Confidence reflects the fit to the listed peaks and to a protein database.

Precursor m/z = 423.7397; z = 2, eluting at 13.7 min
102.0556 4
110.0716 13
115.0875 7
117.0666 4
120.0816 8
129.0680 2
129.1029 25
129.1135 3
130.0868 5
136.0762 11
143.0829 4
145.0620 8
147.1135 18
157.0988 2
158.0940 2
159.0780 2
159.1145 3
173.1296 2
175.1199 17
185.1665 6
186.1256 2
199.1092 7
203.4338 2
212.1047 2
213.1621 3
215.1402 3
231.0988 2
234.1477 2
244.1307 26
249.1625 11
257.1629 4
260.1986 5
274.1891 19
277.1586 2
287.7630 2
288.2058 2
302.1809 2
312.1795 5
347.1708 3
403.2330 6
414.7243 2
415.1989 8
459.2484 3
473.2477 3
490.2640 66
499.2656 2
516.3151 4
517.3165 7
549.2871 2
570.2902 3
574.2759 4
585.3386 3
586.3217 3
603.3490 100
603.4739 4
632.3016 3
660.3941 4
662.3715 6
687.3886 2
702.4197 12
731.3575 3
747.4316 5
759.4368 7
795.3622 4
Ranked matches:
1. SGVLSEVR (confident, 99%)
Elemental formula: C35H63N11O13
Calculated mass: 845.4607 Da
Precursor mass error: +4.9 ppm
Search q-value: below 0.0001
Protein match: Small ribosomal subunit protein bS21 (rpsU, A0A8S0W5U5)
Measured neutral mass: 845.465 Da
Residues the ladder does not order: none
Peak identities:
175.1199  y1+
274.1891  y2+
403.2330  y3+
490.2640  y4+
603.3490  y5+
302.1809  y5++
702.4197  y6+
759.4368  y7+
145.0620  b2+
244.1307  b3+
158.0940  y1-NH3+
257.1629  y2-NH3+
585.3386  y5-H2O+
586.3217  y5-NH3+
117.0666  a2+
129.1029  int(GV-CO)
157.0988  int(GV)
185.1665  int(VL-CO)
213.1621  int(VL)
102.0556  imm E
129.1135  imm R

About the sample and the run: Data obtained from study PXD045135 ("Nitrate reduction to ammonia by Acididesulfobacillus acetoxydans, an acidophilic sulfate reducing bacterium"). Species: Acididesulfobacillus acetoxydans. Cleaved with trypsin. The measurements used Orbitrap Exploris 480 as the mass spectrometer and HCD for fragmentation.